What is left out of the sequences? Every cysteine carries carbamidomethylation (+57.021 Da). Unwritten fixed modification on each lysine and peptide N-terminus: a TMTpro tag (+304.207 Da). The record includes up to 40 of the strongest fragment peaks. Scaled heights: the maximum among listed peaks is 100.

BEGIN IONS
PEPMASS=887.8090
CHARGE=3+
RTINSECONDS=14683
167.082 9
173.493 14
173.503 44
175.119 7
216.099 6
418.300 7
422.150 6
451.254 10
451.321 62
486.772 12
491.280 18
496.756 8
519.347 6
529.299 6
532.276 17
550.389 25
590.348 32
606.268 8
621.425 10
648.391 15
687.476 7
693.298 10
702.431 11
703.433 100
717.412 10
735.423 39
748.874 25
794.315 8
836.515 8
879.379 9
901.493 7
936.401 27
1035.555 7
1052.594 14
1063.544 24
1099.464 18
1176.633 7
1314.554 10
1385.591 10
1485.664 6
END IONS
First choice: ADVLPSSTCNFLSETNAVK
Chance of being right: 0.90
Molecular formula: C103[13C]14H191N25[15N]4O38S; Share of listed intensity explained: 41%; Cleavages seen: 8 of 18; Source protein: PH-interacting protein (Phip, Q8VDD9); Protein positions: 1684-1702; Organism: Mus musculus
Interpreted peaks:
y1 451.321
y2 550.389
y3 621.425
y5 836.515
y7 1052.594
b2 491.280
b3 590.348
b4 703.433
TN internal 216.099
CNF internal 422.150

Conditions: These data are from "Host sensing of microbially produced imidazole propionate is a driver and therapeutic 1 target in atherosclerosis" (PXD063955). Sample species: Mus musculus. Digestion was done with trypsin. The mass spectrometer used was Orbitrap Fusion, with HCD as the fragmentation method.